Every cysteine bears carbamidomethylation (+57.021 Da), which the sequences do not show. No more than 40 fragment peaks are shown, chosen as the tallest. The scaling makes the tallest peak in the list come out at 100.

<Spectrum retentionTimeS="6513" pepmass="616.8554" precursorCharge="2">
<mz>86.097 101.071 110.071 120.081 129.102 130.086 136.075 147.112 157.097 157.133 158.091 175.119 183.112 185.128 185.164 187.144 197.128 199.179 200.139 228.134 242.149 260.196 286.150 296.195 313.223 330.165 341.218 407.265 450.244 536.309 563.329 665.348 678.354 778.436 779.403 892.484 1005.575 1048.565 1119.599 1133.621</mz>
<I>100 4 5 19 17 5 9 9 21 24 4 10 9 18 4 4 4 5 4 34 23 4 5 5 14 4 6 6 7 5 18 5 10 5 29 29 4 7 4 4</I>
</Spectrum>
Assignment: VGALLTDIFAGR, weak; or VGALLTDLFAGR, weak
I/L variants: identical fragment masses.
Ions assigned (top candidate): immonium L/I at 86.10, immonium F at 120.08, a2+ at 129.10, b2+ at 157.10, int. AL-CO at 157.13, y1-NH3+ at 158.09, y1+ at 175.12, int. AL at 185.13, a3+ at 200.14, b3+ at 228.13, int. GAL at 242.15, y3-NH3+ at 286.15, a4+ at 313.22, int. LTD at 330.17, b4+ at 341.22, y4+ at 450.24, y5+ at 563.33, y6+ at 678.35, y7+ at 779.40, y8+ at 892.48, y9+ at 1005.58, y11+ at 1133.62

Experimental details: Cleavage enzyme: trypsin. For these measurements the instrument was Q Exactive HF.